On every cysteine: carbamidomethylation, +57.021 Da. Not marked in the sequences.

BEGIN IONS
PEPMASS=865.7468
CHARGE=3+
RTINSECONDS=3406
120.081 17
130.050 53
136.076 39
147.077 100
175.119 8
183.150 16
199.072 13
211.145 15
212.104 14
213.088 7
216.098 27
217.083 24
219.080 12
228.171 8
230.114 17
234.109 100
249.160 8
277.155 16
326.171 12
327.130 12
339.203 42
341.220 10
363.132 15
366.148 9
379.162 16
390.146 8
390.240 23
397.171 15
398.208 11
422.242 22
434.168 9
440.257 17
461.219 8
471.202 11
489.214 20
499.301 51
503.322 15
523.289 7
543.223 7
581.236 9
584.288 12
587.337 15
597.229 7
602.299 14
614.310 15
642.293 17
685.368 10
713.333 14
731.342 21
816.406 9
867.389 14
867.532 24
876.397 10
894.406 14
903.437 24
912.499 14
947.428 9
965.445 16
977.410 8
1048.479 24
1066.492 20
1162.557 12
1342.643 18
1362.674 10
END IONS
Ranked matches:
* AGTCVLEYATPLQTLFAM(ox)SQYSQ, probability 95%
Mods: oxidation on M18 | Elemental formula: C114H175N27O38S2 | Calculated mass: 2594.2033 Da | Precursor mass error: +5.9 ppm | Matched intensity: 62% | Cleavages seen: 12 of 22 | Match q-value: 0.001 | Organism: Homo sapiens | Observed mass: 2594.219 Da | Termini: one end was not made by the enzyme | Order not fixed by the main ion series: A1-T3, P11-L15, F16-Q20
Fragment assignments: {"120.08": "imm(F)", "130.05": "y1-NH3", "136.08": "imm(Y)", "147.08": "y1", "183.15": "internal PL-CO", "211.15": "internal PL", "212.10": "b3-H2O", "216.10": "y2-H2O", "217.08": "y2-NH3", "219.08": "internal AM(ox)", "230.11": "b3", "234.11": "y2", "339.20": "internal PLQ", "363.13": "internal M(ox)SQ", "366.15": "internal FAM(ox)", "379.16": "y3-H2O", "390.15": "b4", "397.17": "y3", "461.22": "a5", "471.20": "b5-H2O", "489.21": "b5", "584.29": "b6-H2O", "602.30": "b6", "713.33": "b7-H2O", "731.34": "b7", "876.40": "b8-H2O", "894.41": "b8", "947.43": "b9-H2O", "965.45": "b9", "977.41": "y8", "1048.48": "b10-H2O", "1066.49": "b10"}

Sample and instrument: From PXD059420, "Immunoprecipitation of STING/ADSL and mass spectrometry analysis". The sample was taken from Homo sapiens. enzyme=trypsin. The spectra come from LTQ Orbitrap Elite, and fragmentation was by HCD.